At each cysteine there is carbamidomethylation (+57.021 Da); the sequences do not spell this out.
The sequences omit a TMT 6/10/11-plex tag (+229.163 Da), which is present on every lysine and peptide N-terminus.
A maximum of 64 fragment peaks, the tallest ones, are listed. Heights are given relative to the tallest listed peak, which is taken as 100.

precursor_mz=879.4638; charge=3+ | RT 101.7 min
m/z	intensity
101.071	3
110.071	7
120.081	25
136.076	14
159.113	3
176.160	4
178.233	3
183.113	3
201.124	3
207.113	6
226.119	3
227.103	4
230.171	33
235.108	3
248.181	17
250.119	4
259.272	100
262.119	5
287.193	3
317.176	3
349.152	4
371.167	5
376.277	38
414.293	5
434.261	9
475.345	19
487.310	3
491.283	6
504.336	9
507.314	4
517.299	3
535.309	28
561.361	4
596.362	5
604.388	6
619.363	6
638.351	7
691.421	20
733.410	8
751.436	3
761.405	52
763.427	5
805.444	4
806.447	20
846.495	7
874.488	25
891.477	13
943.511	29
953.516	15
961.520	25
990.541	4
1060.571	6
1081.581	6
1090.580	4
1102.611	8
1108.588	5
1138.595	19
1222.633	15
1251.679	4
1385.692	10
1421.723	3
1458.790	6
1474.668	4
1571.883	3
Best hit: GFTPEISFNYLGQFDSEVK
Probability: 99%
Runners-up: n/a
Chemical formula: C117[13C]8H184N24[15N]2O36 | Cleavages seen: 17 of 18 | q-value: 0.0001 | Protein: Surfactin synthase subunit 2 (srfAB, Q04747) | Position in protein: 3460-3478 | Stretches of unproven order: P4-E5
Marked peaks: 101.071 (Q immonium), 120.081 (F immonium), 136.076 (Y immonium), 183.113 (IS-H2O internal), 201.124 (IS internal), 207.113 (SF-CO internal), 227.103 (PE internal), 230.171 (intact tag), 235.108 (SF internal), 262.119 (FN internal), 287.193 (b1), 349.152 (SFN internal), 376.277 (y1), 434.261 (b2), 475.345 (y2), 507.314 (a3), 517.299 (b3-H2O), 535.309 (b3), 604.388 (y3), 691.421 (y4), 733.410 (a5), 761.405 (b5), 806.447 (y5), 846.495 (a6), 874.488 (b6), 943.511 (b7-H2O), 953.516 (y6), 961.520 (b7), 1081.581 (y7), 1090.580 (b8-H2O), 1108.588 (b8), 1138.595 (y8), 1222.633 (b9), 1251.679 (y9), 1385.692 (b10)

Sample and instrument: The sample was sourced from Bacillus subtilis PY79. Sample conditions: strain: PY79; material: mature spores; extract: high pH reversed-phase peptide fraction; fraction: 5. Protein digestion was performed with trypsin. Spectra were acquired on Orbitrap Fusion.